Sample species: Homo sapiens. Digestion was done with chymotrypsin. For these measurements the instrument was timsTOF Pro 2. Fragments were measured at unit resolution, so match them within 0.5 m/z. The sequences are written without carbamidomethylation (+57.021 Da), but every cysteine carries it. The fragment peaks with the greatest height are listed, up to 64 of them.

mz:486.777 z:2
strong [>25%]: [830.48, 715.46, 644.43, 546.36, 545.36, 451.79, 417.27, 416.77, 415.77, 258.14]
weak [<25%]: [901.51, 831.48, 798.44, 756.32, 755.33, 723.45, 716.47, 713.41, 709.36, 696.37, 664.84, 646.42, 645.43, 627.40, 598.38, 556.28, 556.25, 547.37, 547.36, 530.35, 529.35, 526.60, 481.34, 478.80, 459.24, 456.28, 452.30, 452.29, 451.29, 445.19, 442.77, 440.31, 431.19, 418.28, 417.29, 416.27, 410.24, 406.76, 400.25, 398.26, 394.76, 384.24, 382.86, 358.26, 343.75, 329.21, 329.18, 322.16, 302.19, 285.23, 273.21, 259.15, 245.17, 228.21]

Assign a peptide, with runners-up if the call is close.
1. AADAVKLER: 0.99

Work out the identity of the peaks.
y3 = 417.27, y4 = 545.36, y4^2+ = 273.21, y5 = 644.43, y6 = 715.46, y6^2+ = 358.26, y7 = 830.48, y7^2+ = 415.77, y8 = 901.51, y8^2+ = 451.29, b3 = 258.14, b4 = 329.18, b6 = 556.28, b8 = 798.44, y5-NH3 = 627.40, b5-H2O = 410.24, y4 isotope = 546.36, y5 isotope = 645.43, y6 isotope = 716.47, y7 isotope = 831.48

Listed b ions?
b3, b4, b6 and b8.

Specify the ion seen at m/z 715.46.
At m/z 715.46 the ion is y6, which denotes the last 6 residues (AVKLER), charge 1+.